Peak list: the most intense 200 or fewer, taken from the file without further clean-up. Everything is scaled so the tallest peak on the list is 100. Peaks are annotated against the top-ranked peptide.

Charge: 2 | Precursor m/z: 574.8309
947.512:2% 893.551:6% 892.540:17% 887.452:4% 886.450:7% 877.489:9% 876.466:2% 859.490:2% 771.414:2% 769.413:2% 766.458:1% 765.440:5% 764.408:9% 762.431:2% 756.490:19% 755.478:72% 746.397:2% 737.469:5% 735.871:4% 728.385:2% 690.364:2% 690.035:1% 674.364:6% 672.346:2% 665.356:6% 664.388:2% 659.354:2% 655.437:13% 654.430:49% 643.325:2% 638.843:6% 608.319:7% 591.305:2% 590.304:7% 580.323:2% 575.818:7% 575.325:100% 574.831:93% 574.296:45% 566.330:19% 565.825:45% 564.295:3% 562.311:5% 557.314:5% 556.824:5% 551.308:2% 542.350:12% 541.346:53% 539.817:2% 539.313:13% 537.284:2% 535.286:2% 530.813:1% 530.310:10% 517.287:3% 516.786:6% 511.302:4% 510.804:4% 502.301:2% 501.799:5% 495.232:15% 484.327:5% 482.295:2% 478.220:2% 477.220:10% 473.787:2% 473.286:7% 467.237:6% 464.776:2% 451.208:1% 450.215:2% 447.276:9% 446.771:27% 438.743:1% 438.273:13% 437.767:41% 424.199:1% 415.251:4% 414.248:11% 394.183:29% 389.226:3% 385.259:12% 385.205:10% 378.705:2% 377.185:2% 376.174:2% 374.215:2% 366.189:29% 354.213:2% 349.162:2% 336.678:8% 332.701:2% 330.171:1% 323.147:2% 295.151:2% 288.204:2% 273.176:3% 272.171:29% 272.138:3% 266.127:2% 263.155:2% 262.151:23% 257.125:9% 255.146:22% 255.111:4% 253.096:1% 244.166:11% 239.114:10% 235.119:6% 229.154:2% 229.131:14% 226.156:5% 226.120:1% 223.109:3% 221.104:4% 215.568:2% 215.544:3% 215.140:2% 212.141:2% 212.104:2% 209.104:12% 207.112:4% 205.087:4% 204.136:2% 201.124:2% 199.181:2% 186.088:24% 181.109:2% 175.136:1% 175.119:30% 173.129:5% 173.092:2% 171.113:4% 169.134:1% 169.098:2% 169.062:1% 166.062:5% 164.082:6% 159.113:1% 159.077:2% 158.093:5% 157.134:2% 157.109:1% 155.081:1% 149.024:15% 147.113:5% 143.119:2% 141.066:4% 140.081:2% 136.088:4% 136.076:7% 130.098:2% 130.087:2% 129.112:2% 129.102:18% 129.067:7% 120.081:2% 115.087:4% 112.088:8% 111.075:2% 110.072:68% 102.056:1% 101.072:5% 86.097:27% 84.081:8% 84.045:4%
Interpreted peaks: 574.83 prec(2+) | 755.48 y7 | 110.07 immonium H | 541.35 y5 | 654.43 y6 | 565.83 prec-18(2+) | 437.77 y8-18(2+) | 175.12 y1 | 366.19 a5 | 272.17 y2 | 394.18 b5 | 446.77 y8(2+) | 86.10 immonium L/I | 186.09 b3 | 255.15 y2-17 | 566.33 prec-18(2+)+i | 892.54 y8 | 495.23 b6 | 229.13 a4 | 438.27 y8-18(2+)+i | 539.31 y11(2+) | 655.44 y6+i | 385.26 y3 | 209.10 AH internal | 542.35 y5+i | 239.11 b4-18 | 530.31 y11-18(2+) | 477.22 b6-18 | 257.13 b4 | 764.41 b9 | 877.49 b10 | 447.28 y8(2+)+i | 112.09 immonium R-17 | 473.29 y9-18(2+) | 590.30 b7-18 | 608.32 b7 | 129.07 b2 | 467.24 a6 | 893.55 y8+i | 158.09 a3 | 484.33 y4 | 101.07 a2 | 501.80 y10-18(2+) | 737.47 y7-18 | 171.11 IG internal | 510.80 y10(2+) | 511.30 y10(2+)+i | 273.18 y2+i | 266.13 GAH internal | 181.11 AH-28 internal | 143.12 IG-28 internal | 746.40 b9-18 | 323.15 GGAH internal | 859.49 b10-18 | 580.32 a7 | 539.82 y11(2+)+i | 482.30 y9(2+) | 111.08 immonium H+i | 502.30 y10-18(2+)+i | 376.17 b5-18 | 478.22 b6-18+i | 215.14 TI internal | 129.11 immonium R | 591.31 b7-18+i | 473.79 y9-18(2+)+i | 530.81 y11-18(2+)+i | 157.11 y1-18
Putative IDs:
1. AGGAHTIGVIPR 99%
Modified residues: none; Formula: C50H85N17O14; Precursor mass error: +0.9 ppm; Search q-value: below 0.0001; From protein: Cytokinin riboside 5'-monophosphate phosphoribohydrolase (FRAAL6099, Q0RCV1); Position in protein: 54-65; Organism: Frankia alni; Measured neutral mass: 1147.647 Da

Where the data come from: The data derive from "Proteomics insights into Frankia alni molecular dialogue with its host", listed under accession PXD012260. The sample derives from Frankia alni ACN14a. Recorded for this sample: strain: ACN14a. Enzyme: trypsin. MS/MS acquired on Q Exactive.